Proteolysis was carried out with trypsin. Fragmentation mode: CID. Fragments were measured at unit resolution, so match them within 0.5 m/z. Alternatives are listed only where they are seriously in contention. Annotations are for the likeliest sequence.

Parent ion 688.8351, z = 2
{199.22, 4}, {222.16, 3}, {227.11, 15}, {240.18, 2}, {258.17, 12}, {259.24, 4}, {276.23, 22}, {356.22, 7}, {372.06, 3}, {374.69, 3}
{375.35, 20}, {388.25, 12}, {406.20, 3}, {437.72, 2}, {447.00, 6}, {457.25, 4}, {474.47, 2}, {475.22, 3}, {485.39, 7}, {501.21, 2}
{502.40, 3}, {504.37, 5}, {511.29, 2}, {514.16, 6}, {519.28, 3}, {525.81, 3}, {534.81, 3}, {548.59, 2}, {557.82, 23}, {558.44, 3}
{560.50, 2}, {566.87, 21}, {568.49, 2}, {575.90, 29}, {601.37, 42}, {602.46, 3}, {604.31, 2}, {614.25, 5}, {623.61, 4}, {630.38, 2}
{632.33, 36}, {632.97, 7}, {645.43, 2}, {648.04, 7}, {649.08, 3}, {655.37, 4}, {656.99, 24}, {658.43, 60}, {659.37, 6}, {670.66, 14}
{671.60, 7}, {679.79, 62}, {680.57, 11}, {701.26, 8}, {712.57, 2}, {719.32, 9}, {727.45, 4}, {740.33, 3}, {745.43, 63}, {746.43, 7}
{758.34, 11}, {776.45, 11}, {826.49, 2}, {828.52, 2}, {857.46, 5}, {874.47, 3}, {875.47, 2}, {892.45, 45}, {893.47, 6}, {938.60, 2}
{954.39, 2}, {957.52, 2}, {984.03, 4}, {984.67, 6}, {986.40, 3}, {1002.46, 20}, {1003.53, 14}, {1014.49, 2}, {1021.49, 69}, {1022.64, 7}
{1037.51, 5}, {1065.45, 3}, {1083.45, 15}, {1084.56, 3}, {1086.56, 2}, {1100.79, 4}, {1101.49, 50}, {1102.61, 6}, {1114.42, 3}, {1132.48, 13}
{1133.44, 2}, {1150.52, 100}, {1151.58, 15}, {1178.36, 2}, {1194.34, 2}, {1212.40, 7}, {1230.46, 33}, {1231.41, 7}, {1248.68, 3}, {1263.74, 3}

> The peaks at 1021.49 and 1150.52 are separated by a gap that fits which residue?
Spacing 129.03 -> glutamate (E), residue mass 129.04.

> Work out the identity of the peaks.
276.23 y2 +EK, 375.35 y3 +V, 504.37 y4 +E, 601.37 y5 +P, 658.43 y6 +G, 745.43 y7 +S, 892.45 y8 +M(ox), 1021.49 y9 +E, 1150.52 y10 +E, 575.90 y10(2+), 1263.74 y11 +L, 227.11 b2 +IL, 356.22 b3 +E, 485.39 b4 +E, 632.33 b5 +M(ox), 719.32 b6 +S, 776.45 b7 +G, 1002.46 b9 +PE, 1101.49 b10 +V, 1230.46 b11 +E, 258.17 y2-18, 727.45 y7-18, 874.47 y8-18, 1132.48 y10-18, 566.87 y10-18(2+), 614.25 b5-18, 701.26 b6-18, 758.34 b7-18, 1083.45 b10-18, 199.22 a2, 457.25 a4, 679.79 precursor-18(2+), 602.46 y5 iso1, 659.37 y6 iso1, 746.43 y7 iso1, 893.47 y8 iso1, 1003.53 b9 iso1, 1022.64 y9 iso1, 1084.56 b10-18 iso1, 1102.61 b10 iso1, 1151.58 y10 iso1, 1231.41 b11 iso1

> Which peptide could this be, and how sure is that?
ILEEM(ox)SGPEVEK
Confidence in the match: 0.99

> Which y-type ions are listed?
y2, y3, y4, y5, y6, y7, y8, y9, y10 and y11.

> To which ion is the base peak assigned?
The ion at m/z 1150.52 is y10, corresponding to the last 10 residues (EEMSGPEVEK), charge 1+.

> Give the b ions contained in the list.
b2, b3, b4, b5, b6, b7, b9, b10 and b11.